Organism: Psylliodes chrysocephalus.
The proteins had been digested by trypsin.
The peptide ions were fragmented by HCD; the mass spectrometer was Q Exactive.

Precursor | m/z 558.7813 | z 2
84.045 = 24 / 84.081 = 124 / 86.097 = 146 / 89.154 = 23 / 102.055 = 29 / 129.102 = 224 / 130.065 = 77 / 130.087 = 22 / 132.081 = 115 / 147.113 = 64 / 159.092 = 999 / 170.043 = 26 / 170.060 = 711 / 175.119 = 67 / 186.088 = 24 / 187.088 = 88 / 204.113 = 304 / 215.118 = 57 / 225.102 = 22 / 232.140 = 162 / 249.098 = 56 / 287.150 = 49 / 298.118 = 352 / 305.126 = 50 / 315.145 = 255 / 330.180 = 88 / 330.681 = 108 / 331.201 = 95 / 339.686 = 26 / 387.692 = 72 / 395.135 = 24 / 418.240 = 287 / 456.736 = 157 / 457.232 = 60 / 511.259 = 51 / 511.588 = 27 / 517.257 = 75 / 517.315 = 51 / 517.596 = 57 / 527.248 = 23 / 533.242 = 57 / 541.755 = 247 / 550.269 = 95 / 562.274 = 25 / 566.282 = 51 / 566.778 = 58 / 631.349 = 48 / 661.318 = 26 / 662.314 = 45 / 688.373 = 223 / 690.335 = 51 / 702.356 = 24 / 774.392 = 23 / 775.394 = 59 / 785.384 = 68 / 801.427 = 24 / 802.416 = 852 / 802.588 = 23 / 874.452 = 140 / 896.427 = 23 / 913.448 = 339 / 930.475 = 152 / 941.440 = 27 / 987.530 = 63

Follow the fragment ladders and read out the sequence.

The precursor ion (m/z 558.7813, charge 2+) has a neutral mass of 1115.548 Da.

y series from the C-terminal end, starting value H2O + H+ (19.018):
y1 175.119: +156.101 = R
y2 232.140: +57.021 = G
y4 418.240: +186.100 = a gap that fits S + V (order open)
y6 631.349: +213.109 = a gap that fits G + R, or N + V (order open)
y7 688.373: +57.024 = G
y8 802.416: +114.043 = N
y9 930.475: +128.059 = Q
Between the last y ion and the whole peptide (MH+): 186.08 = W

Reading, N- to C-terminus: WQNG[gap 213.109][gap 186.100]GR (unresolved stretches are given as masses).

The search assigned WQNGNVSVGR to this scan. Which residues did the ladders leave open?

Gap 213.109 -> NV (213.111)
Gap 186.100 -> SV (186.100)
The whole peptide comes to 1115.547 Da, against 1115.548 measured.

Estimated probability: 0.99
Peak assignments:
- 84.045: Q-NH3 immonium
- 159.092: W immonium
- 175.119: y1
- 232.140: y2
- 287.150: a2
- 298.118: b2-NH3
- 315.145: b2
- 418.240: y4
- 456.736: y9-H2O^2
- 457.232: y9-NH3^2
- 550.269: p-NH3^2
- 631.349: y6
- 688.373: y7
- 785.384: y8-NH3
- 802.416: y8
- 913.448: y9-NH3
- 930.475: y9